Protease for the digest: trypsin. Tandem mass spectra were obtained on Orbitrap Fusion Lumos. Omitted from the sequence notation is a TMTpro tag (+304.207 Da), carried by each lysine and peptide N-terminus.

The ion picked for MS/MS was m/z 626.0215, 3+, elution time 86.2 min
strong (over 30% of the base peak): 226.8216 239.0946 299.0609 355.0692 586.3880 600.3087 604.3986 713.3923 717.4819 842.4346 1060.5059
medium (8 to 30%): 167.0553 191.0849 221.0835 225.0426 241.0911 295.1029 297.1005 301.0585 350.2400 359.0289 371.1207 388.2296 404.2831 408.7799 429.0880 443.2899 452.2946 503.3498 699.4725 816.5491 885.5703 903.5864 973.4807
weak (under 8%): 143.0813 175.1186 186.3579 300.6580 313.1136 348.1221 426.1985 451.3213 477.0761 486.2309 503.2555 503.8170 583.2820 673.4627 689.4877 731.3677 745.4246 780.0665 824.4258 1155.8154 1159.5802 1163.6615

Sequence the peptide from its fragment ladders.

Given a precursor m/z of 626.0215 and a charge of 3+, the neutral mass equals 1875.043 Da.

Stepping through the y ions from the C-terminus, beginning from water plus a proton (19.018):
y1 175.1186: +156.1008 = R
y3 388.2296: +213.1110 = tentatively G + R, or N + V, order unknown
y4 503.2555: +115.0259 = D
y5 600.3087: +97.0532 = P
y6 713.3923: +113.0836 = L/I
y7 842.4346: +129.0423 = E
y8 973.4807: +131.0461 = M
y9 1060.5059: +87.0252 = S
y10 1159.5802: +99.0743 = V
Spacing between the final y ion and MH+: 716.47 = an unassigned stretch

b ladder, starting at 1.007 for a proton, read from the N-terminus:
b1 404.2831: +403.2758 = V with the terminal +304.21
b2 503.3498: +99.0667 = V
b3 604.3986: +101.0488 = T
b4 717.4819: +113.0833 = L/I
b5 816.5491: +99.0672 = V
b6 903.5864: +87.0373 = S
b8 1163.6615: +260.0751 = tentatively E + M, order unknown

These steps get as far as VVTLVSMELPD{213.1110}R, leaving the gaps open. Mass does not tell L from I, so L stands for either.

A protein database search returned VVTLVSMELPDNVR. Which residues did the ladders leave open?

- NV: calculated 213.111, observed 213.1110
Calculated mass 1875.046 Da; observed 1875.043 Da.

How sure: 0.99
Peak identities:
600.3087,y5
717.4819,b4
604.3986,b3
1060.5059,y9
586.3880,b3-H2O
842.4346,y7
713.3923,y6
388.2296,y3
885.5703,b6-H2O
404.2831,b1
503.3498,b2
816.5491,b5
973.4807,y8
903.5864,b6
699.4725,b4-H2O
348.1221,internal-SME
175.1186,y1
689.4877,a4
1159.5802,y10
426.1985,internal-PDNV
300.6580,y5 2+
583.2820,y5-NH3
824.4258,y7-H2O
503.2555,y4
486.2309,y4-NH3
1163.6615,b8